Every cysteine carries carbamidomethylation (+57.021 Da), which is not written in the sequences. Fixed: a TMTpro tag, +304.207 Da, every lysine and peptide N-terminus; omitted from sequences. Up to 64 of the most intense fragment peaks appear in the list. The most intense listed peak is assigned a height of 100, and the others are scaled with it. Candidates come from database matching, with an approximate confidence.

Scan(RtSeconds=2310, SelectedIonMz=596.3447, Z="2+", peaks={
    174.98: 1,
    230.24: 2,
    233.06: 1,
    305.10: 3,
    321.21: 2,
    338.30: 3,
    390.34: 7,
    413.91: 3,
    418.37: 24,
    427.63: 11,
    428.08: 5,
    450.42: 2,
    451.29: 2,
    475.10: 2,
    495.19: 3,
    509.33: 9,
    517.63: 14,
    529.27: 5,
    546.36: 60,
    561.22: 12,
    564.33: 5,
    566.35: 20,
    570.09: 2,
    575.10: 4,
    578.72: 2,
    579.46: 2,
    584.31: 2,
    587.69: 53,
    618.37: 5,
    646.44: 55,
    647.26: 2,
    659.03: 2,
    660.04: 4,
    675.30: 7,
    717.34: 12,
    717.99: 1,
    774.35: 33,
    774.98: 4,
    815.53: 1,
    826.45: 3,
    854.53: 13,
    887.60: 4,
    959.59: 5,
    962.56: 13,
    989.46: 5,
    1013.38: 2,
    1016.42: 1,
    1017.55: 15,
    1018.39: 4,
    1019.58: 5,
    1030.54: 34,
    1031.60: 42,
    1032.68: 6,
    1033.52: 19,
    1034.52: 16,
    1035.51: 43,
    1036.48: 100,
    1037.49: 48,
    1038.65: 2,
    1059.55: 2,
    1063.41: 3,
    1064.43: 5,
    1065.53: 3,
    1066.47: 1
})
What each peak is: 546.36 (y4) | 646.44 (b3) | 587.69 (precursor-H2O++) | 774.35 (y6) | 418.37 (b1) | 1017.55 (b6) | 854.53 (b5) | 717.34 (b4) | 509.33 (b6++) | 675.30 (y5) | 390.34 (a1) | 529.27 (y4-NH3) | 618.37 (a3) | 1018.39 (b6 M+1) | 647.26 (b3 M+1)
ID: IVEAHYR (confidence 99%)
Theoretical neutral mass: 1190.6732 Da
Mass error: +1.3 ppm
Intensity explained: 39%
Peptide ends: one end was not made by the enzyme

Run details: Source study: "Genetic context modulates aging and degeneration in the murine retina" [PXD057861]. The biological source of the sample is Mus musculus. The digesting enzyme was trypsin. Instrument: Orbitrap Eclipse (fragmentation by CID). Expect fragment mass errors of up to 0.5 m/z.